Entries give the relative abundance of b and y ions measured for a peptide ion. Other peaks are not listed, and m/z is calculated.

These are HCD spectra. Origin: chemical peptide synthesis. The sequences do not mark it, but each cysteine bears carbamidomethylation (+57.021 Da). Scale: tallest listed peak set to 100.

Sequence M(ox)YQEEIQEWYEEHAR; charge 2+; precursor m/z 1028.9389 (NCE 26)
175.12 19 y1
246.16 24 y2
311.11 36 b2
383.21 39 y3
439.16 42 b3
512.26 26 y4
568.21 31 b4
641.30 34 y5
697.25 39 b5
804.36 51 y6
810.33 27 b6
873.89 28 y13++
990.44 55 y7
1067.44 18 b8
1119.49 55 y8
1247.54 100 y9
1360.63 42 y10
1489.67 27 y11
1618.71 29 y12

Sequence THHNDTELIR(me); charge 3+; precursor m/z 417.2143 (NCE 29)
188.59 2 b3++
189.13 40 y1
208.15 4 y3++
239.11 17 b2
245.61 12 b4++
302.22 56 y2
303.12 81 b5++
353.65 14 b6++
376.17 27 b3
415.30 100 y3
418.17 7 b7++
490.22 7 b4
506.26 9 y8++
544.35 74 y4
574.79 7 y9++
605.24 14 b5
645.39 29 y5
706.29 7 b6
760.42 7 y6
835.33 6 b7
874.46 5 y7

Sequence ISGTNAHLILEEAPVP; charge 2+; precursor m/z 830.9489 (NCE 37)
116.07 79 y1
201.12 10 b2
215.14 13 y2
312.19 15 y3
359.19 2 b4
397.71 4 b8++
454.25 8 b9++
510.80 5 b10++
544.27 4 b6
575.32 11 b11++
639.84 6 b12++
681.33 67 b7
794.42 100 b8
907.50 85 b9
1020.58 34 b10
1149.63 33 b11
1278.67 33 b12
1349.71 33 b13

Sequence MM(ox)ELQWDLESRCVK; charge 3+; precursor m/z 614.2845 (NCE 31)
147.11 18 y1
246.18 3 y2
279.08 28 b2
325.18 5 y5++
389.70 2 y6++
406.21 3 y3
408.13 15 b3
446.24 25 y7++
503.75 9 y8++
521.21 7 b4
596.79 32 y9++
649.35 14 y5
660.82 30 y10++
717.36 42 y11++
778.39 16 y6
781.89 100 y12++
855.40 42 y13++
891.47 19 y7
1006.50 18 y8
1192.58 17 y9
1320.64 5 y10

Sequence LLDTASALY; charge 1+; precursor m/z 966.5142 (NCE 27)
182.08 2 y1
227.18 10 b2
295.17 11 y2
342.20 20 b3
366.20 2 y3
443.25 15 b4
453.23 3 y4
514.29 32 b5
601.32 24 b6
625.32 3 y6
672.36 100 b7
785.44 30 b8

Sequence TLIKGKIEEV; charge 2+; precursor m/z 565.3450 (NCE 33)
118.09 15 y1
215.14 100 b2
247.13 5 y2
328.22 9 b3
376.17 2 y3
401.74 9 y7++
442.28 5 b8++
458.28 24 y8++
489.26 3 y4
506.81 14 b9++
513.34 3 b5
514.82 8 y9++
617.35 5 y5
641.43 5 b6
674.37 54 y6
754.52 6 b7
802.47 92 y7
883.56 11 b8
915.55 54 y8
1012.60 4 b9

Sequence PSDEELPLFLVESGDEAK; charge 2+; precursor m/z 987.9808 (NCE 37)
147.11 13 y1
185.09 25 b2
218.15 26 y2
300.12 100 b3
347.19 15 y3
429.16 73 b4
462.22 9 y4
519.24 24 y5
558.20 84 b5
606.27 57 y6
671.29 25 b6
735.32 47 y7
768.34 6 b7
834.38 34 y8
881.43 2 b8
947.47 27 y9
1028.49 2 b9
1094.54 17 y10
1207.62 6 y11
1304.67 53 y12
1417.76 5 y13

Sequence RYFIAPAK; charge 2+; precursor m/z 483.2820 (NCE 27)
147.11 28 y1
218.15 6 y2
315.20 46 y3
326.18 5 b5++
374.71 4 b6++
386.24 10 y4
467.24 4 b3
580.32 17 b4
651.36 100 b5
748.41 1 b6
809.46 2 y7
819.45 43 b7

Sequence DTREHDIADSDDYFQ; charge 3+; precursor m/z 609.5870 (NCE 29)
147.08 51 y1
294.14 17 y2
373.18 2 b3
377.66 7 b6++
434.20 5 b7++
469.72 7 b8++
502.23 1 b4
527.23 14 b9++
570.75 5 b10++
628.26 16 b11++
639.28 4 b5
685.78 100 b12++
754.31 9 b6
767.31 20 b13++
840.84 3 b14++
867.40 6 b7
938.43 4 b8
1053.46 2 b9
1370.55 9 b12
1533.61 2 b13

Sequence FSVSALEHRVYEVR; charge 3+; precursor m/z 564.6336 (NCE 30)
175.12 4 y1
235.11 16 b2
274.19 17 y2
479.76 12 y7++
544.29 5 y8++
600.83 12 y9++
636.35 23 y10++
665.36 2 y5
679.86 100 y11++
709.86 1 b12++
729.40 71 y12++
772.91 61 y13++

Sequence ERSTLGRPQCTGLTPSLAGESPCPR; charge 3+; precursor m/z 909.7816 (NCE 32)
175.12 25 y1
400.72 25 b7++
616.29 75 y5
779.39 25 b14++
802.35 25 y7
873.39 25 y8
1056.53 50 b20++
1170.56 100 y11
1221.60 25 y23++

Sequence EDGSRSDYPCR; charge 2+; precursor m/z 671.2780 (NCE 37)
175.12 34 y1
245.08 4 b2
335.15 5 y2
432.20 27 y3
545.23 5 b5
549.24 100 y9++
595.27 90 y4
606.76 12 y10++
632.26 5 b6
710.29 9 y5
747.29 71 b7
797.32 24 y6
910.35 24 b8
1167.44 4 b10

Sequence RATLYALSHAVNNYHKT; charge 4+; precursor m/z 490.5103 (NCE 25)
120.07 7 y1
228.15 2 b2
248.16 10 y2
274.64 2 y4++
303.17 8 b5++
329.19 23 b3
331.67 2 y5++
338.69 10 b6++
361.85 8 y9+++
385.22 16 y3
388.69 2 y6++
390.86 14 y10+++
395.23 1 b7++
428.55 15 y11+++
438.22 3 y7++
438.75 3 b8++
442.28 100 b4
452.23 18 y12+++
471.25 3 b13+++
473.74 11 y8++
506.59 18 y13+++
507.28 9 b9++
542.27 29 y9++
548.28 5 y4
571.29 2 b15+++
585.79 51 y10++
592.33 10 b11++
605.34 39 b5
613.99 11 b16+++
642.33 39 y11++
649.35 12 b12++
662.33 3 y5
676.38 37 b6
677.85 59 y12++
706.38 16 b13++
759.38 15 y13++
776.37 4 y6
787.91 2 b14++
789.46 5 b7
875.44 3 y7
876.49 4 b8
946.47 4 y8

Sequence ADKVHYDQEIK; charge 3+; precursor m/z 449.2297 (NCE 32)
147.11 100 y1
187.07 29 b2
260.20 81 y2
276.15 10 b5++
315.17 5 b3
357.68 2 b6++
389.24 7 y3
398.20 3 y6++
414.23 14 b4
415.20 18 b7++
466.73 68 y7++
479.22 23 b8++
516.26 25 y8++
517.30 26 y4
543.75 20 b9++
551.29 36 b5
580.31 38 y9++
632.33 53 y5
637.82 57 y10++
714.36 6 b6
795.39 74 y6
829.38 12 b7
932.45 52 y7
957.44 12 b8
1031.52 16 y8
1086.49 15 b9